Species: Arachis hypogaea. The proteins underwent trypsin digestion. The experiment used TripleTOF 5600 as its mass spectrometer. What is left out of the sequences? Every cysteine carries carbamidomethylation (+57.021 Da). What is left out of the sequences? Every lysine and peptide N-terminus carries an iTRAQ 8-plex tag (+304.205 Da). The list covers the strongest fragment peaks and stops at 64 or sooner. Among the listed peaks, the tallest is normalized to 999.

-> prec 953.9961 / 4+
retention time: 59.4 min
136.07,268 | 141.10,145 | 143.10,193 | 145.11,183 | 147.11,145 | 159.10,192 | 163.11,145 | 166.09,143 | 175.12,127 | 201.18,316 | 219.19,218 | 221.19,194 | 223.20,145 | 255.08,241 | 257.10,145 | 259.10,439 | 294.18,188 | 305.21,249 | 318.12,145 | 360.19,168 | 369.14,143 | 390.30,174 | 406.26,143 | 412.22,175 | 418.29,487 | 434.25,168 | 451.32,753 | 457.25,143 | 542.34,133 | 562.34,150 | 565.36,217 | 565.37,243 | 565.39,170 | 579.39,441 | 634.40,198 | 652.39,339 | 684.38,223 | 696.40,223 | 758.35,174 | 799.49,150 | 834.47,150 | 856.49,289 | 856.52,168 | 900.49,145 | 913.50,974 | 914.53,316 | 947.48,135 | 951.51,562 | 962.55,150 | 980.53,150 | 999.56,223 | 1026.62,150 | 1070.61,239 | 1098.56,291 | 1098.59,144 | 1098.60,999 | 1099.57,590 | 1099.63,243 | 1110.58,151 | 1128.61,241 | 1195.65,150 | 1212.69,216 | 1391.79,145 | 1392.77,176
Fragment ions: 451.32 [y1 +K]; 579.39 [y2 +Q]; 856.49 [y5 +GGY]; 913.50 [y6 +G]; 457.25 [y6 2+]; 418.29 [b1 +I]; 565.36 [b2 +F]; 652.39 [b3 +S]; 951.51 [b6 +PSD]; 1098.59 [b7 +F]; 1195.65 [b8 +P]; 562.34 [y2-NH3]; 634.40 [b3-H2O]; 390.30 [a1]; 294.18 [int. PPV]; 360.19 [int. PVY]; 136.07 [immonium Y]
Likeliest peptide: IFSPSDFPPVYLNTTIEEDMDAIGGGYQK [highly likely]
Precursor error: +11.4 ppm | Share of listed intensity explained: 36% | Cleavages seen: 10 of 28